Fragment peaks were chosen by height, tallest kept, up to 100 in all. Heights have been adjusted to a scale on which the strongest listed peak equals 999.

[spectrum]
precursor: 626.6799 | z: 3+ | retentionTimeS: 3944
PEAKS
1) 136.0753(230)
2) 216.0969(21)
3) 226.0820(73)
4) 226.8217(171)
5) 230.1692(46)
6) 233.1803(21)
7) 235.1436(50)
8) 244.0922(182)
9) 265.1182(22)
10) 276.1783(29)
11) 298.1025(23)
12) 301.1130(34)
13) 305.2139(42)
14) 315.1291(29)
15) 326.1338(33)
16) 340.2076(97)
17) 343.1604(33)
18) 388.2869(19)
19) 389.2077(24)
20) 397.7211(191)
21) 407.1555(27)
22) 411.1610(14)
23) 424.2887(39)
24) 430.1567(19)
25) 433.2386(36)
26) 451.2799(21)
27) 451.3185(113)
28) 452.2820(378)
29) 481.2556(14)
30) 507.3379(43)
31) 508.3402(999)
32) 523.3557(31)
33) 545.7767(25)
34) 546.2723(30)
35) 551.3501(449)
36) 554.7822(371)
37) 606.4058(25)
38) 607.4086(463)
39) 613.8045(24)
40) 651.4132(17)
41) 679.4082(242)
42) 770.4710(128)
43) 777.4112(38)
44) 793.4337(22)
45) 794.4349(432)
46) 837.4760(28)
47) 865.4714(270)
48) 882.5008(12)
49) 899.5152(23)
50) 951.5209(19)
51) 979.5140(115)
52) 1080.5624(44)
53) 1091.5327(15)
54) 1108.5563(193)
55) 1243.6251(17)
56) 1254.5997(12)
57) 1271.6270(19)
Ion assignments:
451.3185 y1 +K(tmtpro)
508.3402 y2 +G
607.4086 y3 +V
770.4710 y4 +Y
899.5152 y5 +E
452.2820 b1 +(tmtpro)-F
551.3501 b2 +V
679.4082 b3 +Q
794.4349 b4 +D
865.4714 b5 +A
979.5140 b6 +N
1108.5563 b7 +E
1271.6270 b8 +Y
777.4112 b4-NH3
1091.5327 b7-NH3
1254.5997 b8-NH3
424.2887 a1
523.3557 a2
651.4132 a3
837.4760 a5
951.5209 a6
1080.5624 a7
1243.6251 a8
216.0969 int. QD-CO
244.0922 int. QD
301.1130 int. DAN
315.1291 int. QDA
343.1604 int. VQD
407.1555 int. NEY
430.1567 int. DANE
136.0753 imm(Y)
305.2139 intact tag
Suggested sequence: (tmtpro)-FVQDANEYVGK(tmtpro)
Probability: 99%
Molecular formula: C73[13C]14H134N16[15N]4O25
Monoisotopic mass: 1877.0180 Da
Precursor mass error: -0.1 ppm
Explained intensity: 77%
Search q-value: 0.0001
From protein: 30S ribosomal protein S1 (B9G79_12765, A0A1Z3NA98)
Order not fixed by the main ion series: none

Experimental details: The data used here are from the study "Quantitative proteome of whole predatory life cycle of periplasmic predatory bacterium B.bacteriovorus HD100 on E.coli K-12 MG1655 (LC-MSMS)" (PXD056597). The sample originates from Bdellovibrio bacteriovorus HD100. The sample: strain: HD100 and K-12 MG1655; material: cell pellet; genotype: wild type; medium: Ca/HEPES buffer. enzyme=trypsin. For these measurements the instrument was Orbitrap Fusion Lumos.